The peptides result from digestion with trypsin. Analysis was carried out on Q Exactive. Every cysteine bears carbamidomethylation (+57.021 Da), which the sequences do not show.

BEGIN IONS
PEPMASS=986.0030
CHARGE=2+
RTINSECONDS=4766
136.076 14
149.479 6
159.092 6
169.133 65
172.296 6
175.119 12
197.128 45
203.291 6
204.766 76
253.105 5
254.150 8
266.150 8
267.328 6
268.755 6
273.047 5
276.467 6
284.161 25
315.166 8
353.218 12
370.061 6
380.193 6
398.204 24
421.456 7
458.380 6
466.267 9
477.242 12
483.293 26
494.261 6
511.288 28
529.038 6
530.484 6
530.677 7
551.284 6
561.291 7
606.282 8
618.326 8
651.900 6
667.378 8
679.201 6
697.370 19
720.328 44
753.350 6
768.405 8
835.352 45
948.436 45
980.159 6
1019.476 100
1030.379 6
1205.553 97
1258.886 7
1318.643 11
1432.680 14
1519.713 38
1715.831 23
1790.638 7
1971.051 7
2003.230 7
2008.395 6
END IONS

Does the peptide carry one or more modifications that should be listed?
No.

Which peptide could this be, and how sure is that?
VGVPVSNLWAIDNESSQR (confidence 0.99)

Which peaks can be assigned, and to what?
immonium W	159.092
internal-VP-CO	169.133
y1	175.119
internal-VP	197.128
internal-GVP	254.150
internal-PVS-H2O	266.150
internal-PVS	284.161
internal-SNL	315.166
b4	353.218
internal-PVSN	398.204
y4	477.242
internal-PVSNL	511.288
y5	606.282
internal-PVSNLW	697.370
y6	720.328
y7	835.352
y8	948.436
y9	1019.476
y10	1205.553
y11	1318.643
y12	1432.680
y13	1519.713
y15	1715.831